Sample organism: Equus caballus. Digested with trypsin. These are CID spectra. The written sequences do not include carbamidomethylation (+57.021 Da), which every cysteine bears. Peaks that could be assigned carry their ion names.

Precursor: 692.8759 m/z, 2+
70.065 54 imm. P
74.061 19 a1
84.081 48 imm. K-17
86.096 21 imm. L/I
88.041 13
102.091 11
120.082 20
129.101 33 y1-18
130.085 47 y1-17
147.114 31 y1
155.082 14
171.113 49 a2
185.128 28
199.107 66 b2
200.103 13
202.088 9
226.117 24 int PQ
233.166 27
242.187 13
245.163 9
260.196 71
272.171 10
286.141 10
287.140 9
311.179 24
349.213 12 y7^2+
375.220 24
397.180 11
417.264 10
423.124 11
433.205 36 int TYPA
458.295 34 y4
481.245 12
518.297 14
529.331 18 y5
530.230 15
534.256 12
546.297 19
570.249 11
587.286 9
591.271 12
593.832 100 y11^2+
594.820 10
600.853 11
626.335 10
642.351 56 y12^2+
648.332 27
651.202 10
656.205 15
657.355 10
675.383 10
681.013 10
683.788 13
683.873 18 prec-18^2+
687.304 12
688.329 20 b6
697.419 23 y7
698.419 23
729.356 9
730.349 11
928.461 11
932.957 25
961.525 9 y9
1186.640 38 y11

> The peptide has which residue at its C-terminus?
Lysine (K)

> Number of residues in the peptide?
It contains 13 residues.

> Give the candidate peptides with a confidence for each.
TPPQTYPAAPLTK
Confidence: 0.98

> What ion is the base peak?
m/z 593.832 is labelled y11^2+, which refers to the last 11 residues (PQTYPAAPLTK), charge 2+.

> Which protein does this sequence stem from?
IQ domain-containing protein N (A0A9L0S995), residues 423 to 435 (other genes whose proteins hold it: 4).

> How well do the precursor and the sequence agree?
Calculated m/z: 692.8772; error: -1.9 ppm.